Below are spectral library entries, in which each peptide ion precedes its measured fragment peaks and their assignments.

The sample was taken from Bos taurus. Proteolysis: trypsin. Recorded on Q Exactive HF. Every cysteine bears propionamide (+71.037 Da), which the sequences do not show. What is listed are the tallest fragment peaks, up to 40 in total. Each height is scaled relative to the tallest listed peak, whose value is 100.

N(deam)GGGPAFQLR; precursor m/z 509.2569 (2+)
<pre>
72.081 [26%]
84.045 [13%] <Q-NH3 immonium>
84.081 [18%]
86.097 [100%] <L/I immonium>
88.040 [17%] <a1>
101.071 [9%] <Q immonium>
102.055 [12%]
110.072 [18%]
120.081 [20%] <F immonium>
129.102 [22%]
136.076 [20%]
143.118 [10%]
145.062 [16%] <a2>
146.060 [9%]
147.113 [15%]
158.060 [24%]
169.061 [16%]
173.056 [20%] <b2>
173.071 [9%]
173.129 [13%]
175.087 [29%]
175.119 [37%] <y1>
187.145 [16%]
191.082 [12%]
195.088 [25%]
202.050 [9%]
215.140 [9%]
219.077 [26%]
287.100 [9%] <b4>
288.204 [80%] <y2>
307.187 [16%]
366.216 [34%] <y6²⁺>
403.230 [9%]
416.263 [11%] <y3>
491.256 [21%]
563.332 [21%] <y4>
613.367 [98%]
634.370 [16%] <y5>
731.419 [21%] <y6>
822.455 [12%]
</pre>
Confidence in the match: high, 98%

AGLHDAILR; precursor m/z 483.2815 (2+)
<pre>
70.066 [18%]
72.081 [15%]
84.045 [10%]
84.081 [10%]
86.097 [99%] <L/I immonium>
87.056 [6%]
88.040 [5%] <D immonium>
101.071 [11%] <a2>
104.053 [6%]
110.071 [52%] <H immonium>
120.081 [10%]
129.066 [4%] <b2>
129.102 [12%]
130.087 [4%]
136.076 [4%]
147.112 [12%]
159.077 [4%]
175.119 [27%] <y1>
191.084 [4%]
212.973 [5%]
219.079 [4%]
223.156 [5%] <int. LH-CO>
224.139 [4%] <b3-H2O>
251.150 [8%] <int. LH>
253.093 [10%] <int. HD>
271.176 [5%] <y2-NH3>
288.203 [6%] <y2>
351.214 [9%] <a4>
353.704 [4%] <y6-H2O²⁺>
362.708 [100%] <y6²⁺>
379.206 [8%] <b4>
401.283 [4%] <y3>
419.252 [10%] <y7²⁺>
447.761 [16%] <y8²⁺>
472.324 [29%] <y4>
474.278 [4%] <prec-H2O²⁺>
494.237 [5%] <b5>
587.350 [48%] <y5>
678.355 [5%] <b7>
724.410 [23%] <y6>
</pre>
Confidence in the match: high, 99%

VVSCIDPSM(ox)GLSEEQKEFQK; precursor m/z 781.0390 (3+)
<pre>
171.149 [70%] <a2>
199.144 [36%] <b2>
217.082 [10%] <int. SE>
234.090 [18%] <int. SC-CO>
260.141 [5%]
262.085 [29%] <int. SC>
270.144 [17%]
286.175 [6%] <b3>
363.177 [5%]
403.163 [6%] <int. CID>
422.238 [9%] <y3>
490.194 [11%] <int. SCID>
551.280 [6%] <y4>
679.374 [5%] <y5>
763.324 [8%]
778.860 [7%] <y13²⁺>
795.392 [34%] <y14-CH4SO²⁺>
812.462 [30%]
818.382 [7%] <y14-H2O²⁺>
827.391 [100%] <y14²⁺>
852.906 [11%] <y15-CH4SO²⁺>
883.502 [19%]
884.494 [8%]
884.904 [33%] <y15²⁺>
908.362 [8%]
909.427 [8%]
936.475 [6%] <y7>
941.445 [18%] <y16²⁺>
979.386 [7%]
996.598 [10%]
997.572 [5%]
1028.470 [9%] <y17²⁺>
1039.981 [12%] <y18-CH4SO²⁺>
1071.989 [28%] <y18²⁺>
1078.459 [7%]
1143.645 [6%]
1152.554 [17%] <y9>
1322.673 [8%]
1323.655 [7%]
1653.761 [10%] <y14>
</pre>
Confidence in the match: high, 98%